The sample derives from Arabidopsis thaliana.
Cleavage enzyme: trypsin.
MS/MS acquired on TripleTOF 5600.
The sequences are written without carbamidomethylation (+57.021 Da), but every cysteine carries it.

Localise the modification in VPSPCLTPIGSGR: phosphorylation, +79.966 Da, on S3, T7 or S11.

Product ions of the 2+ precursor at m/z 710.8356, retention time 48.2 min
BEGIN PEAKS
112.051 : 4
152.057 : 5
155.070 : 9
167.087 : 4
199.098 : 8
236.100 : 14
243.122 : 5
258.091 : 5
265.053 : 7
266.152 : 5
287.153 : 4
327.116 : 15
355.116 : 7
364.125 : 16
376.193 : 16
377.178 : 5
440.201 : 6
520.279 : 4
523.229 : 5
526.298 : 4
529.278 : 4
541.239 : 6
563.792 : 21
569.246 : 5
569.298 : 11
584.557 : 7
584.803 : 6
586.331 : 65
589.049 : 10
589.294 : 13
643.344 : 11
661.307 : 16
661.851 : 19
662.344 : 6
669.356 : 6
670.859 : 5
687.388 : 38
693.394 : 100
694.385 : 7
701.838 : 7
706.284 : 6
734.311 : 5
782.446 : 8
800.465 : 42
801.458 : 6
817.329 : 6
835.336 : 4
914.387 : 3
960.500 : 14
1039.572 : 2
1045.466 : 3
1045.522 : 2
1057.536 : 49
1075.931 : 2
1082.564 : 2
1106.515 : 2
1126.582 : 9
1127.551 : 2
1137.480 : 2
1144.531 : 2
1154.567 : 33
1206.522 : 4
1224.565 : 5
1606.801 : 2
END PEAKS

Modification at S3 explains y7 at 687.388, y8 at 800.465 and y10 at 1057.536; modification at T7 does not. Looking at y6 at 586.331, y8 at 800.465 and y10 at 1057.536, the match is with S3, not with S11. Answer: S3 (VPS(ph)PCLTPIGSGR).

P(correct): 0.99
Explained peaks:
258.091	int(PC)
266.152	b3-H3PO4
364.125	b3
376.193	y4
520.279	y10-H2O^2+
523.229	b5-H3PO4
529.278	y10^2+
563.792	y11-H3PO4^2+
569.298	y6-NH3
586.331	y6
661.307	y12^2+
661.851	p-H3PO4^2+
669.356	y7-H2O
687.388	y7
701.838	p-H2O^2+
782.446	y8-H2O
800.465	y8
817.329	b7-H2O
835.336	b7
914.387	b8-H2O
960.500	y9
1045.466	b9
1057.536	y10
1126.582	y11-H3PO4
1206.522	y11-H2O
1224.565	y11